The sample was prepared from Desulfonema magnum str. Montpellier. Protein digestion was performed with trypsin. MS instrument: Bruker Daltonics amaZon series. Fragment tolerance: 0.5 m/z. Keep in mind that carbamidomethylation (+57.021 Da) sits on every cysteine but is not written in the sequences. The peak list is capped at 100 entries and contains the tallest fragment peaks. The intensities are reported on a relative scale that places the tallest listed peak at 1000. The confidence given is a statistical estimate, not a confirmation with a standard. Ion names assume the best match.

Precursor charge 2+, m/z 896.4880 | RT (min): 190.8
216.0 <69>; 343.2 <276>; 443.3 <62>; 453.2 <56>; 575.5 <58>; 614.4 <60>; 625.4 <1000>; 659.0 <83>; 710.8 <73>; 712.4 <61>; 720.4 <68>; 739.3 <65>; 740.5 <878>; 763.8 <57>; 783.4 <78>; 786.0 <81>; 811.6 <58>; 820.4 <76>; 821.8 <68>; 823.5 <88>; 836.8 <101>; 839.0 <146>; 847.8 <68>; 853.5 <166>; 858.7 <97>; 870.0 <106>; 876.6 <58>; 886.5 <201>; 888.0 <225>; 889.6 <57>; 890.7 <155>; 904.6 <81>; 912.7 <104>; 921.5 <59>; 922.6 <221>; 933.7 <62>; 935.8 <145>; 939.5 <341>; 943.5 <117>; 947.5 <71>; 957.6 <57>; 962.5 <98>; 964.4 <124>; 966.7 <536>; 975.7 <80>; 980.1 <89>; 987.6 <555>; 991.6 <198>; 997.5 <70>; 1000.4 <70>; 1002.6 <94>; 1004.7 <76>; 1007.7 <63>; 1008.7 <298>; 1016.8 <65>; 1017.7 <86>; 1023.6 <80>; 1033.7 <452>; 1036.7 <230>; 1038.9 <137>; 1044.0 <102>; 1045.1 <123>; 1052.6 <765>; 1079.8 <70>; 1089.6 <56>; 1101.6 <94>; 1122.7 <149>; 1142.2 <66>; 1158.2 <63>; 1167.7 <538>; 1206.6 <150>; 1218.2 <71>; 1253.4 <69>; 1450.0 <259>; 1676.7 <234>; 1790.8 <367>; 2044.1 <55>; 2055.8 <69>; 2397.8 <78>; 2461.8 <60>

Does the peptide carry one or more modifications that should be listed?
No reportable modification.

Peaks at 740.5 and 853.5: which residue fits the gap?
Gap 113.0: leucine or isoleucine (L/I), residue mass 113.1.

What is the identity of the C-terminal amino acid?
The residue is arginine (R).

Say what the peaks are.
343.2 is y3 +PAR, 625.4 is y6 +PGQ, 740.5 is y7 +D, 853.5 is y8 +L, 966.7 is y9 +L, 1079.8 is y10 +L, 710.8 is y13++ +ILN, 1676.7 is y16 +GVT, 839.0 is y16++, 939.5 is b9, 1052.6 is b10 +L, 1167.7 is b11 +D, 1450.0 is b14 +PGQ, 453.2 is y4-H2O, 921.5 is b9-H2O, 922.6 is b9-NH3

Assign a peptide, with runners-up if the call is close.
- DGVTILNLLLDPGQPAR 99%

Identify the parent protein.
Zinc ribbon domain-containing protein (dnm_011000, A0A975BGP6), residues 134 to 150.